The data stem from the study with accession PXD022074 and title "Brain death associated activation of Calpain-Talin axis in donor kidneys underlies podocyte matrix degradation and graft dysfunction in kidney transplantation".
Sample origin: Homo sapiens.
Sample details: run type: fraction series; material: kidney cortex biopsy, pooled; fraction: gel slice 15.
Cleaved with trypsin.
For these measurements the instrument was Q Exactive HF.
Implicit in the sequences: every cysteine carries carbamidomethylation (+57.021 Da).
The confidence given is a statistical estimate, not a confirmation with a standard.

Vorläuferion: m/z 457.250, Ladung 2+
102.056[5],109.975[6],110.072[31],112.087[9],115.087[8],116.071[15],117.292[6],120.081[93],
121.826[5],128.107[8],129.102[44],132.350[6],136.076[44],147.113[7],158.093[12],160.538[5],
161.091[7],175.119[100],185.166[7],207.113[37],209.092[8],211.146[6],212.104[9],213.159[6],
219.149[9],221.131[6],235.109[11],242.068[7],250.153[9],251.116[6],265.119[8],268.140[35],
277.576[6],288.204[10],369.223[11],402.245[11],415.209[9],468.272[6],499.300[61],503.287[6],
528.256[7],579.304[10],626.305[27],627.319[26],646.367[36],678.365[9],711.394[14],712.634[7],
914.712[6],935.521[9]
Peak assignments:
112.09,imm. R-NH3
120.08,imm. F
158.09,y1-NH3
175.12,y1
212.10,internal PN
250.15,y4(2+)
251.12,b2-NH3
268.14,b2
288.20,y2
402.25,y3
415.21,b3
499.30,y4
626.31,b5
646.37,y5
Assignment: [Gln->pyro-Glu]-QRFPNIR, fairly confident
PTMs: cyclisation to pyroglutamate on the N-terminus | Elemental formula: C41H64N14O10 | Theoretical neutral mass: 912.4930 Da | Backbone bonds with an ion: 5 of 6 | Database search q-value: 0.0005 | Neutral mass: 912.485 Da | Order not fixed by the main ion series: Q1-R2